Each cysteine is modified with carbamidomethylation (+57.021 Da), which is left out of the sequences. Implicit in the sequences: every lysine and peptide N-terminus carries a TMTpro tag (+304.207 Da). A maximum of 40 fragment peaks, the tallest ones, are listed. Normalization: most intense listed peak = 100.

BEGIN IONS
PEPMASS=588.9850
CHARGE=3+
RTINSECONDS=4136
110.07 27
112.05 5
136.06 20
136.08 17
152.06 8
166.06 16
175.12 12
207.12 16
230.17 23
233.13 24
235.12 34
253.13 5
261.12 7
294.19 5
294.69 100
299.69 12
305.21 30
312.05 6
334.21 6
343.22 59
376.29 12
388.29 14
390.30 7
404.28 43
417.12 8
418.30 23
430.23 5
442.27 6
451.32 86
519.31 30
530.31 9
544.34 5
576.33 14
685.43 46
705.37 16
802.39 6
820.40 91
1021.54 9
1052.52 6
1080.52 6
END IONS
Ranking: {"VN(deam)GEDPYPHK": "99%"}
Modified residues: deamidation on N2
Chemical formula: C67[13C]14H123N15[15N]4O24
Theoretical neutral mass: 1763.9339 Da
Precursor error: -0.4 ppm
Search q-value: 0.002
From protein: Lysine--tRNA ligase (KARS1, Q15046)
Fragment annotation: {"294.69": "y2²⁺", "820.40": "b5", "451.32": "y1", "343.22": "y3²⁺", "685.43": "y3", "404.28": "b1", "235.12": "int. PH", "305.21": "intact tag", "519.31": "b2", "110.07": "immonium H", "233.13": "int. PY-CO", "136.08": "immonium Y", "705.37": "b4", "207.12": "int. PH-CO", "576.33": "b3", "376.29": "a1", "417.12": "int. N(deam)GED", "261.12": "int. PY", "1052.52": "a7", "1080.52": "b7", "802.39": "b5-H2O"}

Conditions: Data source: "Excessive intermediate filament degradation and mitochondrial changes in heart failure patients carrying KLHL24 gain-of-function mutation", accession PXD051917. The specimen is from Homo sapiens. Enzyme: trypsin. Fragmentation: HCD; instrument: Orbitrap Exploris 480.